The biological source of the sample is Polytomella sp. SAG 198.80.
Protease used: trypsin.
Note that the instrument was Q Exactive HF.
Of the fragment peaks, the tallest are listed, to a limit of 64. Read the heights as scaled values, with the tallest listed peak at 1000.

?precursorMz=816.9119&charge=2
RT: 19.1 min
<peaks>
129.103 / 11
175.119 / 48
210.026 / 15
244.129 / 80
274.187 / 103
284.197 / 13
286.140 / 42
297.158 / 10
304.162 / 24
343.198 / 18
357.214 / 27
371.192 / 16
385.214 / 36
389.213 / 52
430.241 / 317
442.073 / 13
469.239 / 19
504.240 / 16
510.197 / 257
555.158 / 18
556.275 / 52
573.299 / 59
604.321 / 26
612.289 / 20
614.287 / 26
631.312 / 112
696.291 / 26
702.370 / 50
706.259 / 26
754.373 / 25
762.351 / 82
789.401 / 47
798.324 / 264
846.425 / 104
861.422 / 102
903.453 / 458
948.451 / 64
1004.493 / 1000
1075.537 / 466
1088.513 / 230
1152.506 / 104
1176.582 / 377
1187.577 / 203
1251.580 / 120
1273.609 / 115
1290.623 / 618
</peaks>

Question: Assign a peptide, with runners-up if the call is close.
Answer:
#1 SGVVNTATGGSVVDDVR (secure)

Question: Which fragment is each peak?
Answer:
175.119 y1
274.187 y2
389.213 y3
504.240 y4
702.370 y6
789.401 y7
846.425 y8
903.453 y9
1004.493 y10
1075.537 y11
1176.582 y12
1290.623 y13
244.129 b3
343.198 b4
1273.609 y13-NH3
612.289 b7-NH3

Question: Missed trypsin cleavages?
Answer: No.

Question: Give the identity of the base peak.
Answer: m/z 1004.493 = y10; the last 10 residues (TGGSVVDDVR), charge 1+.

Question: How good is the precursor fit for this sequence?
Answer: With a calculated m/z of 816.9130, the error comes to -1.4 ppm.

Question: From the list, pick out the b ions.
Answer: b3 and b4.